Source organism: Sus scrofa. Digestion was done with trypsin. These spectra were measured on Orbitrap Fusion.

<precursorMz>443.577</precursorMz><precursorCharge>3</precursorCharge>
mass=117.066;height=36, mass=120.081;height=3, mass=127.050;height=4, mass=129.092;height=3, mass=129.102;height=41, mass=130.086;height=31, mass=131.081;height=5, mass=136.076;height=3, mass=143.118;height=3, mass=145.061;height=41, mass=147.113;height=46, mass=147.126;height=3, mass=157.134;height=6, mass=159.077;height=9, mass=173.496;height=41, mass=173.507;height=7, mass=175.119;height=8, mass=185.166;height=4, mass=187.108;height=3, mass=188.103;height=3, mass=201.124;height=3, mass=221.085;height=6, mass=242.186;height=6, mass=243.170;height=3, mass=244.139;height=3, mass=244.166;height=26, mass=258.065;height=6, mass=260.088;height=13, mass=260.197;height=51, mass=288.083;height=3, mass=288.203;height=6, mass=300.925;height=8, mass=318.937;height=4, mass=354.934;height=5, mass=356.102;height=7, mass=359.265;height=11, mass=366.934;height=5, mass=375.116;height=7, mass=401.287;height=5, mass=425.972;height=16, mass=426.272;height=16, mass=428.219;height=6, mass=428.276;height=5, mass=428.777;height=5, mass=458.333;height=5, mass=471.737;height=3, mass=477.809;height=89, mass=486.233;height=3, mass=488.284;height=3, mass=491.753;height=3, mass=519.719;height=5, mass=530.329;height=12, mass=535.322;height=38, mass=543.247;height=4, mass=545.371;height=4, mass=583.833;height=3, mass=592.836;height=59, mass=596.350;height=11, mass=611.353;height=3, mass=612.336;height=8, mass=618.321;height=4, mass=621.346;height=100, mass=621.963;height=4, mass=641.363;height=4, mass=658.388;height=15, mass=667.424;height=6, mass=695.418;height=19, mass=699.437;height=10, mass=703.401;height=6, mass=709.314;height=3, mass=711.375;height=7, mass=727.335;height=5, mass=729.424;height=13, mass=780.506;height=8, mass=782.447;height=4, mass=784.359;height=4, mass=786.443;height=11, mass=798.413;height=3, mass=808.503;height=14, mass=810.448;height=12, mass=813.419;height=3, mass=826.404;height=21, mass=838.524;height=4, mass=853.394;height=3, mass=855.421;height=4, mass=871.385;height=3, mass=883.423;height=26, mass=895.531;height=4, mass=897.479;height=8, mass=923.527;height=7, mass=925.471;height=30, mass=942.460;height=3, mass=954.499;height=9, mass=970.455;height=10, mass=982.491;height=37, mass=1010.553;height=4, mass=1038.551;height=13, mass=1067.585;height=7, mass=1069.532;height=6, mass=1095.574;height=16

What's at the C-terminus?
K, that is, lysine.

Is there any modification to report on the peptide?
No, none.

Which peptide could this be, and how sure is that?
{"SGDDVRGPSVVLK": 0.99}

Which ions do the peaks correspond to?
117.066 -> a2+ | 127.050 -> b2-H2O+ | 129.102 -> y1-H2O+ | 130.086 -> y1-NH3+ | 145.061 -> b2+ | 147.113 -> y1+ | 187.108 -> internal SV | 242.186 -> y2-H2O+ | 243.170 -> y2-NH3+ | 260.088 -> b3+ | 260.197 -> y2+ | 288.083 -> internal GDD | 359.265 -> y3+ | 375.116 -> b4+ | 428.276 -> y8++ | 428.777 -> y8++ isotope | 458.333 -> y4+ | 477.809 -> y9++ | 486.233 -> internal DDVR | 535.322 -> y10++ | 545.371 -> y5+ | 583.833 -> y11-H2O++ | 592.836 -> y11++ | 612.336 -> y12-H2O++ | 621.346 -> y12++ | 699.437 -> y7+ | 784.359 -> b8+ | 871.385 -> b9+ | 942.460 -> a10+ | 970.455 -> b10+ | 1069.532 -> b11+
Likely also present: TGAQELLR (2+, m/z 444.25): 159.077 -> b2+ | 175.119 -> y1+ | 288.203 -> y2+ | 401.287 -> y3+ | 530.329 -> y4+ | 658.388 -> y5+ | 729.424 -> y6+ | 786.443 -> y7+